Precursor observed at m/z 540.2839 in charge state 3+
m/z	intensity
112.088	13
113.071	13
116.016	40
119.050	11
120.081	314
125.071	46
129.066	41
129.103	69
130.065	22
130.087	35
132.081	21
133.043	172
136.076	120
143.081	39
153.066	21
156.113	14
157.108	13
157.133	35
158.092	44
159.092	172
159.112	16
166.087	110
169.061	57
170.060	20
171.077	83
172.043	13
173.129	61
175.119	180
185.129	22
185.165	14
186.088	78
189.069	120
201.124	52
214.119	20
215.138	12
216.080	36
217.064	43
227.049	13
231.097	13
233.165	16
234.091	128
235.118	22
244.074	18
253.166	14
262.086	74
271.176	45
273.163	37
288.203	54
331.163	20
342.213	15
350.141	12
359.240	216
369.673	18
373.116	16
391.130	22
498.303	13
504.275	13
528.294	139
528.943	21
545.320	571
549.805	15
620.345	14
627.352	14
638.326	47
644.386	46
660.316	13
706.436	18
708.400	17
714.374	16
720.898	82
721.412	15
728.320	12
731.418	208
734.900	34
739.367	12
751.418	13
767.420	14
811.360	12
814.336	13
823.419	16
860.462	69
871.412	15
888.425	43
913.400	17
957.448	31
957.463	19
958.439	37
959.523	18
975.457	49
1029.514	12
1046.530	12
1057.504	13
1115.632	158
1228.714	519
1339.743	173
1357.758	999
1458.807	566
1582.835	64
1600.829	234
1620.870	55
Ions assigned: 112.09 R-17 immonium | 133.04 a1 | 157.11 y1-18 | 157.13 internal-AL-28 | 158.09 y1-17 | 159.09 W immonium | 175.12 y1 | 185.13 internal-AL | 231.10 internal-TE | 234.09 a2 | 244.07 b2-18 | 262.09 b2 | 271.18 y2-17 | 273.16 y4^2+ | 288.20 y2 | 342.21 y3-17 | 359.24 y3 | 373.12 b3-18 | 391.13 b3 | 498.30 internal-ELRV | 528.29 y4-17 | 545.32 y4 | 549.81 y9-17^2+ | 644.39 y5 | 660.32 b5 | 720.90 y12-18^2+ | 731.42 y6 | 860.46 y7 | 888.43 b7 | 957.45 b8-18 | 959.52 y8 | 975.46 b8 | 1057.50 b9-17 | 1115.63 y9 | 1228.71 y10 | 1339.74 y11-18 | 1357.76 y11 | 1458.81 y12
Top hit: C(cam)TELRVESVWALR [0.99]
Modifications: carbamidomethylation on C1 | Formula: C70H115N21O21S | Error: +0.1 ppm | Intensity explained: 67% | Bond coverage: 12 of 12 | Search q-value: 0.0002 | Taxon: Nematostella vectensis | Residues whose order the peaks leave open: none

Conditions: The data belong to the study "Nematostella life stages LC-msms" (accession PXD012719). The sample is from Nematostella vectensis. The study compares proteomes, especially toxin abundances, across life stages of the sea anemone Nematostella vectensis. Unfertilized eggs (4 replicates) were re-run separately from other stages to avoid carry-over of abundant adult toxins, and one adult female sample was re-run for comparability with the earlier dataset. The proteins underwent trypsin digestion. What were the spectra measured on? Q Exactive. Fragment m/z values are singly charged equivalents where a charge could be assigned, and as recorded otherwise.